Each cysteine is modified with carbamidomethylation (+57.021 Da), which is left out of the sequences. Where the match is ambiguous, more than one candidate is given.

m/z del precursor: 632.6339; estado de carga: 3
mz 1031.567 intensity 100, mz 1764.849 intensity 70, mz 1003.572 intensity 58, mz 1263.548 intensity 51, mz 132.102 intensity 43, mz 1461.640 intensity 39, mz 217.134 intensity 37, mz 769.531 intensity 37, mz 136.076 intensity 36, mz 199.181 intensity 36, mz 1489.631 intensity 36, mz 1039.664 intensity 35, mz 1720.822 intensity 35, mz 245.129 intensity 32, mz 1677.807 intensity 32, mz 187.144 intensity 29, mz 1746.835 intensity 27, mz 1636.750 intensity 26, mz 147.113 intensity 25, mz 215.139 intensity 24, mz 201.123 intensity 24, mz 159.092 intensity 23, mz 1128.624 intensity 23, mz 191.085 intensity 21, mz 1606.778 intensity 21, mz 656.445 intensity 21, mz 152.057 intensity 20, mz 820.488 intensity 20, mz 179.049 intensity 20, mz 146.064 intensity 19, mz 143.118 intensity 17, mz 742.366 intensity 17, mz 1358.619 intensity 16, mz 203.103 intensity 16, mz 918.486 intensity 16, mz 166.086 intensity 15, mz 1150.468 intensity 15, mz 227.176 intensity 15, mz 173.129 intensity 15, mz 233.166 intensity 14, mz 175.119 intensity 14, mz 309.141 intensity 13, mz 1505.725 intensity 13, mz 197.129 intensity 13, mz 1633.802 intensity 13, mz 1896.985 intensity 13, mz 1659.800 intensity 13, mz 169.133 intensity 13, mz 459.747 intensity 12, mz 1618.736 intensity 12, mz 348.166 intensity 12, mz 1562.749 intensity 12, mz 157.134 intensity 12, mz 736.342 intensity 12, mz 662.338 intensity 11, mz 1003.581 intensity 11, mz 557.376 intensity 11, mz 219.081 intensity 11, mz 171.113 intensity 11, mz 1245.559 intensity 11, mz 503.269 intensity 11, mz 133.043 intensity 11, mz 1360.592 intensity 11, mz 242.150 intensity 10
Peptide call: no confident match
Observed mass: 1894.880 Da

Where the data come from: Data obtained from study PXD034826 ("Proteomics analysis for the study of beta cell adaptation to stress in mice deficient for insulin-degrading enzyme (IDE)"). The sample material stems from Mus musculus. The sample: strain: NOD; material: pancreatic islets. Enzyme: trypsin. Spectra from timsTOF. Multiply charged fragments may be listed at their singly charged m/z, since the data were charge-deconvoluted.